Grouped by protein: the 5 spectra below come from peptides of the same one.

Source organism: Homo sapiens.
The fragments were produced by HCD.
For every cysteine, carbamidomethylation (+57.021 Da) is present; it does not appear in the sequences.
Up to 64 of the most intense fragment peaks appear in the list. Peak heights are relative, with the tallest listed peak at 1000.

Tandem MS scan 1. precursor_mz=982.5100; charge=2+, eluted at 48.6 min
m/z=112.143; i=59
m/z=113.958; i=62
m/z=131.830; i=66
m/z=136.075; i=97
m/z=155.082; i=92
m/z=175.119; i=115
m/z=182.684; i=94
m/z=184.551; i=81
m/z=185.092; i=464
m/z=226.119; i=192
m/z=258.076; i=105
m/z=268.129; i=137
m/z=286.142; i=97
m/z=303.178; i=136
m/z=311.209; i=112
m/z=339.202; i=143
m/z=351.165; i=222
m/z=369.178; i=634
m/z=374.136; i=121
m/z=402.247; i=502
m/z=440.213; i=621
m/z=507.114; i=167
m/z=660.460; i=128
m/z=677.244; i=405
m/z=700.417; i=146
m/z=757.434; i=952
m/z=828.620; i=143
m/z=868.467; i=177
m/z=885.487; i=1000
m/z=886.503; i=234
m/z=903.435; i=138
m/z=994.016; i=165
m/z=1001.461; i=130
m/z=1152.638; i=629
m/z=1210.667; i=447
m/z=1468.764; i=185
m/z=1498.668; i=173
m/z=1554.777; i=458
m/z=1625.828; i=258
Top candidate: GPAIASGNSGPGIQGGGAIVQR
Certainty: 90%
Peak assignments: b2 at 155.082, y1 at 175.119, b3 at 226.119, y2 at 303.178, a4 at 311.209, b4 at 339.202, y3 at 402.247, y7 at 700.417, y8 at 757.434, y9-NH3 at 868.467, y9 at 885.487, y12 at 1152.638, y17 at 1554.777, y18 at 1625.828

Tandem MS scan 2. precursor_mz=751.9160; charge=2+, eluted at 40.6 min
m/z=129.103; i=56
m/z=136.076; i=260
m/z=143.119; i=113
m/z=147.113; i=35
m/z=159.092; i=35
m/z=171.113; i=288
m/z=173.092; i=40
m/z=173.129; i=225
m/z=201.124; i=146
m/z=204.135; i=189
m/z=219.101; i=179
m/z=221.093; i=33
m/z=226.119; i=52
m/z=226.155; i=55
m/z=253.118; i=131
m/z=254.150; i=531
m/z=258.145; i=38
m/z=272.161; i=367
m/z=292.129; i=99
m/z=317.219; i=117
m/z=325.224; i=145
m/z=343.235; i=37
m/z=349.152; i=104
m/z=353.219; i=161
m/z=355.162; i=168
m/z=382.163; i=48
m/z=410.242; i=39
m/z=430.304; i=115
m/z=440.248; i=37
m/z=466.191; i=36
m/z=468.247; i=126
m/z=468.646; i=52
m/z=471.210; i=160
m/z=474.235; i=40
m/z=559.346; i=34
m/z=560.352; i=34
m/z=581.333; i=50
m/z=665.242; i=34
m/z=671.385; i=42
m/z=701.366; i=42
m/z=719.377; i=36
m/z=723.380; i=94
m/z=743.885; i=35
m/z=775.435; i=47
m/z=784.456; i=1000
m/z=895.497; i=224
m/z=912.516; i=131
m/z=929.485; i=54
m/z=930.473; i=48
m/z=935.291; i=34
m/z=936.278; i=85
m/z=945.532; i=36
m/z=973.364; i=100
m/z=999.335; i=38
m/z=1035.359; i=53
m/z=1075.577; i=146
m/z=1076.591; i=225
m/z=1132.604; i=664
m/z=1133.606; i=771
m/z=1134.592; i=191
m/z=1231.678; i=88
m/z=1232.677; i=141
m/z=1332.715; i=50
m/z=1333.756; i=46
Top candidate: VATVGYQPQELLGK
Certainty: 99%
Peak assignments: y1-H2O at 129.103, immonium Y at 136.076, a2 at 143.119, y1 at 147.113, b2 at 171.113, internal AT at 173.092, internal TV-CO at 173.129, internal TV at 201.124, y2 at 204.135, internal GY at 221.093, internal QP at 226.119, b3-H2O at 254.150, internal TVG at 258.145, b3 at 272.161, internal YQ at 292.129, y3 at 317.219, internal GYQ at 349.152, b4-H2O at 353.219, internal PQE at 355.162, b5-H2O at 410.242, y4 at 430.304, internal PQEL at 468.247, y5 at 559.346, internal PQELL at 581.333, b7-H2O at 701.366, b7 at 719.377, y7 at 784.456, y8-NH3 at 895.497, y8 at 912.516, y9 at 1075.577, y10 at 1132.604, y10 isotope at 1133.606, y11 at 1231.678, y12 at 1332.715

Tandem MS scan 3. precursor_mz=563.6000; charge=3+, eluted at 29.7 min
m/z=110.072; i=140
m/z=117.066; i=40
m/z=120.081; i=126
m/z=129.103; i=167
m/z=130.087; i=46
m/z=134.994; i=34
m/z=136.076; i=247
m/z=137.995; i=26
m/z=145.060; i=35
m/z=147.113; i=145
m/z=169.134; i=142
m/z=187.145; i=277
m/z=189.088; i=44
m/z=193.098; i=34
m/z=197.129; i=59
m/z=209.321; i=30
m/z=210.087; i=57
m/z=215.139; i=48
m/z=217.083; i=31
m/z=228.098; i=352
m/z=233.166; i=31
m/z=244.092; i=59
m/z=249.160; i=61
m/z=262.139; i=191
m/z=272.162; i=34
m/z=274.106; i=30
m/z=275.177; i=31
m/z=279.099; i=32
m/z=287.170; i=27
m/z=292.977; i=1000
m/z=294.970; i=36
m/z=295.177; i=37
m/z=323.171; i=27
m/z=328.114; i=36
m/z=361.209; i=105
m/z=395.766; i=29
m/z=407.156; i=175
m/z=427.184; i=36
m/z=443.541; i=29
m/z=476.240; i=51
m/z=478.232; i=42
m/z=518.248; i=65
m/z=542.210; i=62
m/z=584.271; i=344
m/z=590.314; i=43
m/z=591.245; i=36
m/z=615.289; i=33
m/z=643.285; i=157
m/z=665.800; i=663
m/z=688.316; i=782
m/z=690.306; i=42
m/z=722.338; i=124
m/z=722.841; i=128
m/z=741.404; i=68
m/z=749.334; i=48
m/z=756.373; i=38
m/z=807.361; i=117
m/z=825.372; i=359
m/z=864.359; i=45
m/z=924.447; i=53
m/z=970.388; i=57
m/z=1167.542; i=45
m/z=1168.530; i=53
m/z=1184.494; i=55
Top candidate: GSTLYDQVHPDDVDK
Certainty: 99%
Peak assignments: immonium H at 110.072, a2 at 117.066, y1-H2O at 129.103, y1-NH3 at 130.087, immonium Y at 136.076, b2 at 145.060, y1 at 147.113, internal TL-CO at 187.145, internal ST at 189.088, internal TL-H2O at 197.129, internal TL at 215.139, b3-H2O at 228.098, internal DQ at 244.092, y2 at 262.139, internal YD at 279.099, internal PDD at 328.114, y3 at 361.209, internal YDQ at 407.156, internal PDDV at 427.184, y4 at 476.240, y9-NH3²⁺ at 518.248, internal PDDVD at 542.210, y10²⁺ at 584.271, y11²⁺ at 665.800, y6 at 688.316, y12²⁺ at 722.338, y12²⁺ isotope at 722.841, y7-H2O at 807.361, y7 at 825.372, y8 at 924.447, y10 at 1167.542

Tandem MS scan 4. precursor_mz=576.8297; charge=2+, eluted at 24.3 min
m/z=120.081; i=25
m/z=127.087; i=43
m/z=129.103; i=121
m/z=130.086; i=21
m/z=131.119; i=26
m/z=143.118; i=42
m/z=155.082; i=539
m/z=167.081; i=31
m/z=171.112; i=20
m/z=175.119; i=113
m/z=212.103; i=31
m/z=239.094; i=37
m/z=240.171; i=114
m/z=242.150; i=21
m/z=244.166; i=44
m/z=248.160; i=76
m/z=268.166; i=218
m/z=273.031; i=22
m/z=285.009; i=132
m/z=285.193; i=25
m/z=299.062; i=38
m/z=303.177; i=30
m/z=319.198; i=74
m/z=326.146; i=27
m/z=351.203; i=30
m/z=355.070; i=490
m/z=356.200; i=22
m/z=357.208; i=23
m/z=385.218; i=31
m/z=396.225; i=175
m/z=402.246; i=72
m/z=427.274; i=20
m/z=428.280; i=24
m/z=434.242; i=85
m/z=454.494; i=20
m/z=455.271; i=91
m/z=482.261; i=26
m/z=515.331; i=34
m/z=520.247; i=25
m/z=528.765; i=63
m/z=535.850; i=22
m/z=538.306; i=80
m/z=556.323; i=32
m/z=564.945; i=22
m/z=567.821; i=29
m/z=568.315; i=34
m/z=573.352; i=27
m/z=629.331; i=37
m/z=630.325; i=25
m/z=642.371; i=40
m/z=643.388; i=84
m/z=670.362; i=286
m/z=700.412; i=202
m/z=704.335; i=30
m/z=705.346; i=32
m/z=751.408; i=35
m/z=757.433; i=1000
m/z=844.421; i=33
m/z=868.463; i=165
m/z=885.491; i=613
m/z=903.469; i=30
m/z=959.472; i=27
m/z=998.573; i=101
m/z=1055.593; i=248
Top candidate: PGIQGGGAIVQR
Certainty: 99%
Peak assignments: a2 at 127.087, internal GI-CO at 143.118, b2 at 155.082, internal GI at 171.112, y1 at 175.119, a3 at 240.171, internal IQ at 242.150, b3 at 268.166, y2 at 303.177, y3-NH3 at 385.218, b4 at 396.225, y3 at 402.246, y4 at 515.331, precursor-H2O²⁺ at 567.821, precursor-NH3²⁺ at 568.315, y6 at 643.388, y7 at 700.412, b9 at 751.408, y8 at 757.433, y9-NH3 at 868.463, y9 at 885.491, y10 at 998.573, y11 at 1055.593

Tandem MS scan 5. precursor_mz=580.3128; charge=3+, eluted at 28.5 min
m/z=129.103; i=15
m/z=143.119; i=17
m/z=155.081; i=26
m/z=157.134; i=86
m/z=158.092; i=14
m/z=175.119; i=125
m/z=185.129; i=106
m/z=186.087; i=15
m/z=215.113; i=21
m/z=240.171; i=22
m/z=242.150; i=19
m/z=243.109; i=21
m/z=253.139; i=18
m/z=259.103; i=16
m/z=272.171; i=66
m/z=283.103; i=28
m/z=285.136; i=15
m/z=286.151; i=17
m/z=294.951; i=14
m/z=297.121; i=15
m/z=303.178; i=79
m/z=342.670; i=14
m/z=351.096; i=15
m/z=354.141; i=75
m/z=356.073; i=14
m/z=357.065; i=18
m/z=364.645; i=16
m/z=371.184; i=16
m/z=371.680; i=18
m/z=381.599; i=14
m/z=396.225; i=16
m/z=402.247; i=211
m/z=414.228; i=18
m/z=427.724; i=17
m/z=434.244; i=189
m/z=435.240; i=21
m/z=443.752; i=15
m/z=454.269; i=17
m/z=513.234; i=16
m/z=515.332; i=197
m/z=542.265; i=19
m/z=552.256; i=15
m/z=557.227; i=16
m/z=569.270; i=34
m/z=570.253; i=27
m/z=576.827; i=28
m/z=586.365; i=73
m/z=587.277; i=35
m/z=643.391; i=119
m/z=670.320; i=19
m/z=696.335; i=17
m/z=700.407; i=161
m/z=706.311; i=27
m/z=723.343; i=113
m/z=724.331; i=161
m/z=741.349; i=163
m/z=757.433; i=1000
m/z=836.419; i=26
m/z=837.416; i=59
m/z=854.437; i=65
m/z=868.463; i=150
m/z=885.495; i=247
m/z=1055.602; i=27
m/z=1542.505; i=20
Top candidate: IASGNSGPGIQGGGAIVQR
Certainty: 99%
Peak assignments: internal GP at 155.081, a2 at 157.134, y1-NH3 at 158.092, y1 at 175.119, b2 at 185.129, internal QG at 186.087, internal IQ at 242.150, internal QGG at 243.109, internal SGN at 259.103, y2-NH3 at 286.151, y2 at 303.178, internal PGIQ at 396.225, y3 at 402.247, b6-NH3 at 513.234, y4 at 515.332, b7-H2O at 569.270, b7-NH3 at 570.253, y12²⁺ at 576.827, y5 at 586.365, b7 at 587.277, y6 at 643.391, y7 at 700.407, b9-H2O at 723.343, b9-NH3 at 724.331, b9 at 741.349, y8 at 757.433, b10-H2O at 836.419, b10-NH3 at 837.416, b10 at 854.437, y9-NH3 at 868.463, y9 at 885.495, y11 at 1055.602

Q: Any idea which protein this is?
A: Aryl hydrocarbon receptor nuclear translocator (ARNT, P27540).

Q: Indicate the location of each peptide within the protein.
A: GPAIASGNSGPGIQGGGAIVQR (18-39), IASGNSGPGIQGGGAIVQR (21-39), PGIQGGGAIVQR (28-39), GSTLYDQVHPDDVDK (206-220), VATVGYQPQELLGK (381-394).

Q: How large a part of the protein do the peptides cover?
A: A total of 51 of 789 residues (6%).